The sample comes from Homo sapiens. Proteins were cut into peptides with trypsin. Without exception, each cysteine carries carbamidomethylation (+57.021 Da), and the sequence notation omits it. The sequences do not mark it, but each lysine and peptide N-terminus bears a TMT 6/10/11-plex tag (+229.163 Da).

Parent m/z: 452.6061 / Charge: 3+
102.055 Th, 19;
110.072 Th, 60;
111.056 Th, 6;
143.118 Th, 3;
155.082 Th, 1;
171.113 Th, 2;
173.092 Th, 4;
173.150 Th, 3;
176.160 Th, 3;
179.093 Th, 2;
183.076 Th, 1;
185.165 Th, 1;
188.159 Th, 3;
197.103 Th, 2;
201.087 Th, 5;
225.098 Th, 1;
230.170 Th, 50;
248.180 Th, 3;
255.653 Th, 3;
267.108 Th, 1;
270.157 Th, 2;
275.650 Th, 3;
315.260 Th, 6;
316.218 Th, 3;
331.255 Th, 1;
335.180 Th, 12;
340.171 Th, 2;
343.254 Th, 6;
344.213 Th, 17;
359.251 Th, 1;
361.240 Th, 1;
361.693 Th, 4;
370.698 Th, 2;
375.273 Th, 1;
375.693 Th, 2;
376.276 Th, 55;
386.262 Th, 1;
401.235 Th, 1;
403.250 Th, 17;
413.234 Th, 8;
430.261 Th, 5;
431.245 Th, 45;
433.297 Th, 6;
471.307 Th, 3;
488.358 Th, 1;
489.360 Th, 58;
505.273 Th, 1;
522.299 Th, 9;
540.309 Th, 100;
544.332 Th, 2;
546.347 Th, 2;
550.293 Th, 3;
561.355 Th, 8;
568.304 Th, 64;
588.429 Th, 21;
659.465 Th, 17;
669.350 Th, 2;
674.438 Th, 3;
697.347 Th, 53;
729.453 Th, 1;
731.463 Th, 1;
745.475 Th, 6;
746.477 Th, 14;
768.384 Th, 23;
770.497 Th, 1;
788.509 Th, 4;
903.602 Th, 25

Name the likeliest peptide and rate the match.
NSHEAVLK (prob. 99%)

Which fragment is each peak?
E immonium = 102.055, H immonium = 110.072, internal-AV-CO = 143.118, internal-AV = 171.113, internal-EA-CO = 173.092, internal-EA-H2O = 183.076, internal-SH-CO = 197.103, internal-EA = 201.087, internal-SH = 225.098, whole tag = 230.170, internal-HE = 267.108, b3-H2O++ = 275.650, a1 = 316.218, b4-H2O++ = 340.171, b1 = 344.213, y1-NH3 = 359.251, b5-H2O++ = 375.693, y1 = 376.276, a2 = 403.250, b2-H2O = 413.234, b2 = 431.245, y2 = 489.360, a3 = 540.309, b3-H2O = 550.293, b3 = 568.304, y3 = 588.429, y4 = 659.465, a4 = 669.350, b4 = 697.347, b5 = 768.384, y5-H2O = 770.497, y5 = 788.509